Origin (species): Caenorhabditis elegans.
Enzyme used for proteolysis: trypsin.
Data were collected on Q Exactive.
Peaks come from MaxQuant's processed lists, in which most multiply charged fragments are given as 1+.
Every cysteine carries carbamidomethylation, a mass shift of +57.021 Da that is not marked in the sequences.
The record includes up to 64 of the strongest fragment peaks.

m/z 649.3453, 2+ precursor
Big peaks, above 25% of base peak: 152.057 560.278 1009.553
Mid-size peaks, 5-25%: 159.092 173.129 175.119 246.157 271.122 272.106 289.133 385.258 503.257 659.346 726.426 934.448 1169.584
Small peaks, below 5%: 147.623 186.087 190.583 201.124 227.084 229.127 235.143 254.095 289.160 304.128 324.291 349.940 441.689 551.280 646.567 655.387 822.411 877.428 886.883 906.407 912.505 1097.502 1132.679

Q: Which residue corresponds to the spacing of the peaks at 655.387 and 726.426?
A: Observed difference: 71.039. Matching residue: alanine (A). Residue mass: 71.037.

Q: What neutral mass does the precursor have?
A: Mass (neutral) 1296.676 Da, computed as (m/z − 1.00728) × 2.

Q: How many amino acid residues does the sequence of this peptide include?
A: It contains 11 residues.

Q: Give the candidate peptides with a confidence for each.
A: KCPWAGNVPIR
Confidence: almost certain
Not ruled out: -

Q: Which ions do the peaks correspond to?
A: 159.092 [imm(W)]; 175.119 [y1+]; 271.122 [b2-H2O+]; 272.106 [b2-NH3+]; 289.133 [b2+]; 385.258 [y3+]; 655.387 [y6+]; 726.426 [y7+]; 912.505 [y8+]; 1009.553 [y9+]; 1169.584 [y10+]

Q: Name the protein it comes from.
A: Small ribosomal subunit protein uS17 (rps-11, Q20206), residues 56 to 66.